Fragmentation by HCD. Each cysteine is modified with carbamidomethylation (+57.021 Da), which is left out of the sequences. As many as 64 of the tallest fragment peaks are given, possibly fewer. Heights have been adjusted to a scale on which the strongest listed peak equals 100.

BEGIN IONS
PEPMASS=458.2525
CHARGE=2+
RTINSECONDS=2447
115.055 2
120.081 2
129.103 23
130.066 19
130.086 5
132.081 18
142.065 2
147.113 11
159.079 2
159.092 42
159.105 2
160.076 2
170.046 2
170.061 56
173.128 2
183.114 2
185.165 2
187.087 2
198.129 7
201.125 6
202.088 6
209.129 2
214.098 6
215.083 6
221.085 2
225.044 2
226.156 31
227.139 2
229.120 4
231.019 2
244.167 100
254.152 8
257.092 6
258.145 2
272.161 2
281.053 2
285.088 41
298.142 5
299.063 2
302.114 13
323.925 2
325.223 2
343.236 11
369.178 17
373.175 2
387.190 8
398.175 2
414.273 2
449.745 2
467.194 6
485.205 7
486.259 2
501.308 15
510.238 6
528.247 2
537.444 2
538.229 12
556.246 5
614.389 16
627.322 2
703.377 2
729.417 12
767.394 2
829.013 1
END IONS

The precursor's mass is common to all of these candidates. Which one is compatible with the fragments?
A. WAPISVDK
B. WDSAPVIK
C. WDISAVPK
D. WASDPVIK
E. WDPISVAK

The answer is C. b and y ions matched: 2 for A, 4 for B, 8 for C, 2 for D and 4 for E.

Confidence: 0.99
Matched peaks:
  129.103 y1-H2O
  130.086 y1-NH3
  147.113 y1
  159.092 imm. W
  226.156 y2-H2O
  227.139 y2-NH3
  244.167 y2
  254.152 int. ISA-H2O
  258.145 int. SAV
  272.161 int. ISA
  302.114 b2
  325.223 y3-H2O
  343.236 y3
  387.190 int. DISA
  414.273 y4
  449.745 p-NH3++
  501.308 y5
  614.389 y6
  729.417 y7